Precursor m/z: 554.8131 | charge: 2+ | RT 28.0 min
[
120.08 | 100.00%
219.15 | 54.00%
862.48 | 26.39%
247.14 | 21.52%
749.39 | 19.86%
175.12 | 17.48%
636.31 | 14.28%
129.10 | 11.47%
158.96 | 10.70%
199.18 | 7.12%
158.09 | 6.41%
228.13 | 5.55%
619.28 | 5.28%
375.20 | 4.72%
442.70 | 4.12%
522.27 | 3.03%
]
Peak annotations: 120.08 = F immonium; 219.15 = a2+; 862.48 = y7+; 247.14 = b2+; 749.39 = y6+; 175.12 = y1+; 636.31 = y5+; 158.09 = y1-NH3+; 228.13 = internal-LN; 619.28 = y5-NH3+; 375.20 = y3+; 522.27 = y4+
Leading candidate: FVILNFAER
Posterior probability: 0.99
PTMs: none; Molecular formula: C53H81N13O13; Share of listed intensity explained: 89%; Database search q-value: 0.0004; Precursor neutral mass: 1107.612 Da

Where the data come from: Proteins were proteolysed with trypsin. Mass spectrometer used: Q Exactive.